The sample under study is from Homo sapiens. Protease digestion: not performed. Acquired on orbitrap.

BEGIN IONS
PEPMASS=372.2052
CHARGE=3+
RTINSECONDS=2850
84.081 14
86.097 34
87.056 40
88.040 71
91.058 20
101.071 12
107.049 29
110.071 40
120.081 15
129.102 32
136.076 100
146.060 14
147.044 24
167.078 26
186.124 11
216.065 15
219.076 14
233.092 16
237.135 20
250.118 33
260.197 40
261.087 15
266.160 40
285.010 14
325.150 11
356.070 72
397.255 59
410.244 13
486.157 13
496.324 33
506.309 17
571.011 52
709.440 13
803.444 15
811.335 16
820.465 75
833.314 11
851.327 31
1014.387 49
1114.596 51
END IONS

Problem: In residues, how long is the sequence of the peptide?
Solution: Number of residues: 9.

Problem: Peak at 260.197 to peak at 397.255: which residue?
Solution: The observed gap, 137.058, agrees with the residue mass of histidine (H), 137.059.

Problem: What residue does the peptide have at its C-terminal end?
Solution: Leucine or isoleucine, written L/I.

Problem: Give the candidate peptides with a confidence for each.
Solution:
- NYQNVVHKL [firm]

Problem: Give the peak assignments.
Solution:
m/z 84.08: imm(K-NH3)
m/z 86.10: imm(L/I)
m/z 87.06: a1
m/z 101.07: imm(Q)
m/z 110.07: imm(H)
m/z 136.08: imm(Y)
m/z 250.12: a2
m/z 260.20: y2
m/z 261.09: b2-NH3
m/z 397.26: y3
m/z 496.32: y4
m/z 709.44: y6
m/z 820.47: y7-NH3
m/z 1114.60: precursor

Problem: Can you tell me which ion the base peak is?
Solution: The signal at m/z 136.076 is annotated imm(Y): the immonium ion of tyrosine.

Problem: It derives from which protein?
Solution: Zinc finger MYM-type protein 4 (ZMYM4, Q5VZL5), residues 458 to 466.

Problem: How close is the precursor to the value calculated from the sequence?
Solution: Calculated m/z: 372.2050; error: +0.6 ppm.